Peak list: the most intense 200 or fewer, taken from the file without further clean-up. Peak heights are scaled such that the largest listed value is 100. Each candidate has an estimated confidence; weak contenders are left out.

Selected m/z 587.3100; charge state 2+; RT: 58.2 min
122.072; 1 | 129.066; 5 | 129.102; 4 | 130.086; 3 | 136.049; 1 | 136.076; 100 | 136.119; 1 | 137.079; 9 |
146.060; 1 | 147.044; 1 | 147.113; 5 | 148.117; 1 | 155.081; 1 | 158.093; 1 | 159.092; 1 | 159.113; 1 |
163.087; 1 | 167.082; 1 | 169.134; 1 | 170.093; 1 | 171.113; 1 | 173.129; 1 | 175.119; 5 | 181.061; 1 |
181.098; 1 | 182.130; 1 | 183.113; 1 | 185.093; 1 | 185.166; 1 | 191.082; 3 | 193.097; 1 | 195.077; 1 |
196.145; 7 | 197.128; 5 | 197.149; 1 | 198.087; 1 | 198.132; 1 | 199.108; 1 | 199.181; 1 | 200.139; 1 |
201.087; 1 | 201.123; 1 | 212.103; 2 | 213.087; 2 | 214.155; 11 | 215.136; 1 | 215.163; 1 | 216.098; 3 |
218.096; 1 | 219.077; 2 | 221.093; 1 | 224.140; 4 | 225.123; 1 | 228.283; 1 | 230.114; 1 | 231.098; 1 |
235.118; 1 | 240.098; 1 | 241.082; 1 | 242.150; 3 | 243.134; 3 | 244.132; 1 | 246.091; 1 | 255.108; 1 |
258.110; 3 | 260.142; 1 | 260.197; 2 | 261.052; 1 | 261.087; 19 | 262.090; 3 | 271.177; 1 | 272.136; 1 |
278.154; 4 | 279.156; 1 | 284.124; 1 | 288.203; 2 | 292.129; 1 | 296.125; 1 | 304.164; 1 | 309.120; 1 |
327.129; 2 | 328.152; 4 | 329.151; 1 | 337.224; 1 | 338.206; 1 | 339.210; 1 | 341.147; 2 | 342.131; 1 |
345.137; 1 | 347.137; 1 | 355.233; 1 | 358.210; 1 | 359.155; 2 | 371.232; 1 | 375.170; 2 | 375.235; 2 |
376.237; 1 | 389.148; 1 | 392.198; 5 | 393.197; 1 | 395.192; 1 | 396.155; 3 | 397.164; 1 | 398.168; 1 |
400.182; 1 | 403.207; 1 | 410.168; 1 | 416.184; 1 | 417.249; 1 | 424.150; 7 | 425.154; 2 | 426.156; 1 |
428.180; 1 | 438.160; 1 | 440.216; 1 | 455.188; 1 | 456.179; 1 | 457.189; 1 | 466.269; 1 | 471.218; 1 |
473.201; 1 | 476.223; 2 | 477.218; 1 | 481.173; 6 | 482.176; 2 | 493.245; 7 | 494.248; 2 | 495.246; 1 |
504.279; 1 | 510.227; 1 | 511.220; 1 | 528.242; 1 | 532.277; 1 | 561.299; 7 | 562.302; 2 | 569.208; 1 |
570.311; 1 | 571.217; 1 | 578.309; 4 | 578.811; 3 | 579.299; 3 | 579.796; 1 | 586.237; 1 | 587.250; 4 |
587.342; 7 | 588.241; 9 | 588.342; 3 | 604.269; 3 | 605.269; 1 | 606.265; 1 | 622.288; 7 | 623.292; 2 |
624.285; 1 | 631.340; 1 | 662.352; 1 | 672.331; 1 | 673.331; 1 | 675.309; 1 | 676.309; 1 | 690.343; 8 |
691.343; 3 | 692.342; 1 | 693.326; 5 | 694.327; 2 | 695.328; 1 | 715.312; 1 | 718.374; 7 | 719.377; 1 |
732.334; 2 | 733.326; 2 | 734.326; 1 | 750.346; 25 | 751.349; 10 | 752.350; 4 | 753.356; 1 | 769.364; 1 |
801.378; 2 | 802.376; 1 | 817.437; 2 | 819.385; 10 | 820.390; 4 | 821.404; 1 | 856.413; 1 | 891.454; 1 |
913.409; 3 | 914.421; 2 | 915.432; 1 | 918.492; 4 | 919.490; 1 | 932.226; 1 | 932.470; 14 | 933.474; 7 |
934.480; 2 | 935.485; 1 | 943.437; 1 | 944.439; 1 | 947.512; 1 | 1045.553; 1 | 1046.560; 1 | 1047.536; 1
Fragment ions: y1-NH3 = 158.09, y1 = 175.12, a2 = 214.16, b2-H2O = 224.14, b2-NH3 = 225.12, b2 = 242.15, y2-NH3 = 271.18, y2 = 288.20, b3-H2O = 337.22, b3-NH3 = 338.21, b3-NH3 iso1 = 339.21, b3 = 355.23, y3-NH3 = 358.21, y3 = 375.24, y3 iso1 = 376.24, b4-H2O = 466.27, y4 = 504.28, y5 = 561.30, y5 iso1 = 562.30, precursor-H2O^2+ = 578.31, precursor-H2O^2+ iso1 = 578.81, y6-H2O = 672.33, y6-H2O iso1 = 673.33, y6 = 690.34, y6 iso1 = 691.34, y6 iso2 = 692.34, y7-H2O = 801.38, y7-H2O iso1 = 802.38, y7 = 819.39, y7 iso1 = 820.39, y8 = 932.47, y8 iso1 = 933.47, y8 iso2 = 934.48, y8 iso3 = 935.49, y9 = 1045.55, y9 iso1 = 1046.56
Assignment: QILEEGESLR
Probability: 99%
PTMs: none | Calculated mass: 1172.6037 Da | Backbone bonds with an ion: 9 of 9 | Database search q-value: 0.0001 | Order not shown by the fragments: none
Likely interfering peptide: QETVSVDELR, charge 2, m/z 588.30; its peaks: b2 = 258.11, b3 = 359.16, y3 = 417.25, y4 = 532.28, y5 = 631.34, y6 = 718.37, y7 = 817.44, y8 = 918.49, y9 = 1047.54

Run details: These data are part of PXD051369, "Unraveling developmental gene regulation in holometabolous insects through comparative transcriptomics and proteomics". Species sampled: Bombyx mori. Sample conditions: material: whole animal; time: egg, freshly laid (white); stage: egg. Cleaved with trypsin. Note that the data were acquired on Orbitrap Exploris 480 with HCD fragmentation.